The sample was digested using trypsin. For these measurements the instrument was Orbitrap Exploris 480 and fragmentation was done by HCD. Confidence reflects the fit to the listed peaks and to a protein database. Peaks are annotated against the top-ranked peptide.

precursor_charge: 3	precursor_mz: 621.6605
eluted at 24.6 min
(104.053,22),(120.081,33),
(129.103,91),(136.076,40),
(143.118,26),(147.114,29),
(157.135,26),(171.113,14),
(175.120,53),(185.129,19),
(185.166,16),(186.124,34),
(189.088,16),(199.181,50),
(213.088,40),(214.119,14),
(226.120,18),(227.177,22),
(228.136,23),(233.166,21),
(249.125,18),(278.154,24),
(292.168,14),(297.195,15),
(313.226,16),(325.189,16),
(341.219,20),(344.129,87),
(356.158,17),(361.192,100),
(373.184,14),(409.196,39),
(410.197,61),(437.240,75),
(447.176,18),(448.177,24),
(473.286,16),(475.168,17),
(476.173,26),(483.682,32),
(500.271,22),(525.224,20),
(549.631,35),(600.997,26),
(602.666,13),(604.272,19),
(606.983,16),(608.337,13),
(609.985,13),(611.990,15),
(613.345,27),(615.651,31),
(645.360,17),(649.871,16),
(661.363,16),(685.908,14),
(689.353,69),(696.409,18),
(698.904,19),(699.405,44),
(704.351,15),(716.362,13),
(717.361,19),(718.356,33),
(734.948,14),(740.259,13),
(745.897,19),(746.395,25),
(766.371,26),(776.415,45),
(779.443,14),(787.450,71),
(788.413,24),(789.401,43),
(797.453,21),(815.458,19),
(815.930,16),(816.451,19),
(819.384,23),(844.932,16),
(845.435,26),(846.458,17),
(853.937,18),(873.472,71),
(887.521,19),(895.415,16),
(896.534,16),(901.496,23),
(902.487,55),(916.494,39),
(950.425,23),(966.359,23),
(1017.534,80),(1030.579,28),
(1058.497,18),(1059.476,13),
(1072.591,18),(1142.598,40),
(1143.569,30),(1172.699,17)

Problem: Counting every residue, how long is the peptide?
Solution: It has 15 residues.

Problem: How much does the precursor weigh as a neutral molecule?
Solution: Subtract 1.00728 from the m/z and multiply the result by 3: 1861.960 Da.

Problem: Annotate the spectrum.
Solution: imm M (104.053), imm F (120.081), y1 (175.120), a2 (189.088), b5^2 (292.168), b3-NH3 (356.158), y5^2 (361.192), b3 (373.184), y6-NH3^2 (410.197), y13^3 (549.631), precursor-H2O^3 (615.651), y11^2 (689.353), b6 (696.409), y5-NH3 (704.351), y12^2 (745.897), y12^2 M+1 (746.395), b7-H2O (779.443), b7 (797.453), y6-NH3 (819.384), b14^2 (844.932), b14^2 M+1 (845.435), b8 (896.534), y7-NH3 (950.425), b10 (1142.598)

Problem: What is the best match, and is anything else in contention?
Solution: SERIPLTVMDFNRER (99%)